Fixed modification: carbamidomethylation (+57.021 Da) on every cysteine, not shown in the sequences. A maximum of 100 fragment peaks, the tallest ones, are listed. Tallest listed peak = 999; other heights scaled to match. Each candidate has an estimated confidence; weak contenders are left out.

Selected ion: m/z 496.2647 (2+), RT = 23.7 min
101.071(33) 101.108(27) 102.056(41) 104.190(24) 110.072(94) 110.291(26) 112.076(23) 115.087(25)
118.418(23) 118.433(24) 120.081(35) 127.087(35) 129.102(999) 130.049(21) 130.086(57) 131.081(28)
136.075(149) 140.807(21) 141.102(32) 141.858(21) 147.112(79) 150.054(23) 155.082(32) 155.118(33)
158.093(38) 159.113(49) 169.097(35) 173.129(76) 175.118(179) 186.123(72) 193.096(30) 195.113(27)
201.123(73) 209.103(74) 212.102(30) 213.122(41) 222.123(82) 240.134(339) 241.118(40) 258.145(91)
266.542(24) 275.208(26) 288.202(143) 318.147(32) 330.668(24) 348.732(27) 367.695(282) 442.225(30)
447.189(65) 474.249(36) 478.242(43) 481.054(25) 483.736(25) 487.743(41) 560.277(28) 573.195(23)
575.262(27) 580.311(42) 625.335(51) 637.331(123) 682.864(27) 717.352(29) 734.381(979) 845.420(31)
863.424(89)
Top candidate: KEPGYEIR, probability 0.99
Molecular formula: C44H70N12O14 | Theoretical neutral mass: 990.5134 Da | Share of listed intensity explained: 51% | Bond coverage: 6 of 7 | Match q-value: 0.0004 | Protein: SOUL heme-binding protein (AXG93_4303s1010, A0A176WS63) | Observed mass: 990.515 Da | Residues the ladder does not order: Y5-E6
Marked peaks: 734.381 (y6), 240.134 (b2-H2O), 367.695 (y6 2+), 175.118 (y1), 136.075 (Y immonium), 288.202 (y2), 637.331 (y5), 258.145 (b2), 863.424 (y7), 447.189 (int(EPGY)), 580.311 (y4), 102.056 (E immonium), 241.118 (b2-NH3), 158.093 (y1-NH3), 127.087 (int(PG-CO)), 155.082 (int(PG)), 318.147 (int(PGY)), 845.420 (y7-H2O), 717.352 (y6-NH3), 101.108 (a1)

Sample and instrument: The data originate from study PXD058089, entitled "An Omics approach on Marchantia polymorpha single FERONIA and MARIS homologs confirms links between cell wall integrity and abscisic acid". Sample source (organism): Marchantia polymorpha. Sample details: run type: fraction series; material: thallus with rhizoids; pooled conditions: Tak-1, Tak-2, Mpfer-1, Mpmri-1; extract: strong cation exchange fractionation; fraction: SCX fraction 8. The proteins had been digested by trypsin. MS instrument: Q Exactive Plus | fragmentation: HCD.